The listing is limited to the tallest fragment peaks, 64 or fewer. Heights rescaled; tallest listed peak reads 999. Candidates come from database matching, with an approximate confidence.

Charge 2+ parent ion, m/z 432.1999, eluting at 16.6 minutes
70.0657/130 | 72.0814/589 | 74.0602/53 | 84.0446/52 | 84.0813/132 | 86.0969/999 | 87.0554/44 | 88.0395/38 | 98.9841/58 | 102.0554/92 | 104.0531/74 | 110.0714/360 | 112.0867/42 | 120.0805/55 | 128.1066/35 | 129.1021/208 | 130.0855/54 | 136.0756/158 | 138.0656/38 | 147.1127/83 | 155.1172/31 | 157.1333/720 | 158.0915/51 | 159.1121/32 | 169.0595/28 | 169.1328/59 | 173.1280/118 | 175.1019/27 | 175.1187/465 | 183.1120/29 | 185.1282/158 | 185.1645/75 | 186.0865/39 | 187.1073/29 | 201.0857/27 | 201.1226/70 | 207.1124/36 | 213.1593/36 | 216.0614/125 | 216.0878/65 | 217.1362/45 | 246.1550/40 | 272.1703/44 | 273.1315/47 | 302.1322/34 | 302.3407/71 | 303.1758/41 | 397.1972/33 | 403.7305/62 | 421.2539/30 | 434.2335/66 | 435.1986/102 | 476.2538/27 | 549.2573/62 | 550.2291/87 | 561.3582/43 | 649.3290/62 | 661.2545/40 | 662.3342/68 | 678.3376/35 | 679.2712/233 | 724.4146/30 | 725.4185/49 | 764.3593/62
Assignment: AIEDMER
Certainty: likely, 65%
Other candidates: ALEDMER - long shot, 25%
Precursor neutral mass: 862.385 Da
Interpreted peaks (first sequence):
175.1187	y1
435.1986	y3
550.2291	y4
679.2712	y5
185.1282	b2
158.0915	y1-NH3
661.2545	y5-H2O
157.1333	a2
84.0446	E-H2O immonium
86.0969	L/I immonium
88.0395	D immonium
102.0554	E immonium
104.0531	M immonium
112.0867	R-NH3 immonium

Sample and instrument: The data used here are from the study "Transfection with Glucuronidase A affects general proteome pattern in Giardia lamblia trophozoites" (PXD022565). This sample is of Giardia duodenalis assemblage B origin. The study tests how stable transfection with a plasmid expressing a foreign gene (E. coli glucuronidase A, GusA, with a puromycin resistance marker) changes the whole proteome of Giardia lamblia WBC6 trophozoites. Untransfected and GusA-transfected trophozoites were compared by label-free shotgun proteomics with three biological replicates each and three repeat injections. Recorded for this sample: strain: WBC6; material: trophozoites; genotype: wild type (untransfected); medium: modified TYI-S-33. Proteolysis: trypsin. The fragmentation method was HCD, and the measurements were made on Q Exactive HF.